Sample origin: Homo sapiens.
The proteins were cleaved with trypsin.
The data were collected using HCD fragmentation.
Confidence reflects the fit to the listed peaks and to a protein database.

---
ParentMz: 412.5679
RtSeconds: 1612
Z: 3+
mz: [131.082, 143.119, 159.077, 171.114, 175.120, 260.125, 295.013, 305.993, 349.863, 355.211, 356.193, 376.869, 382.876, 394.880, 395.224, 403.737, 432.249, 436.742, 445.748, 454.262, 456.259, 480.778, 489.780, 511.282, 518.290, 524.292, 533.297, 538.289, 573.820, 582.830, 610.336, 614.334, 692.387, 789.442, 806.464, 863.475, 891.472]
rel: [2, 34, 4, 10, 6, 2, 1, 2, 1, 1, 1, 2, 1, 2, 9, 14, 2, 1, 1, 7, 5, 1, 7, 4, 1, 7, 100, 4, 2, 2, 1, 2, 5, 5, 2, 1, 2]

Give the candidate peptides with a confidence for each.
AVSATPPRPPSR
Assignment confidence: 99%

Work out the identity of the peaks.
y1 = 175.120, y4 = 456.259, y6^2 = 355.211, y7 = 806.464, y7^2 = 403.737, y8^2 = 454.262, y9^2 = 489.780, y10^2 = 533.297, y11^2 = 582.830, b2 = 171.114, y6-17 = 692.387, y7-17 = 789.442, y7-17^2 = 395.224, y8-17^2 = 445.748, y9-18^2 = 480.778, y10-18^2 = 524.292, y11-18^2 = 573.820, a2 = 143.119, SA-28 internal = 131.082, SA internal = 159.077, SAT internal = 260.125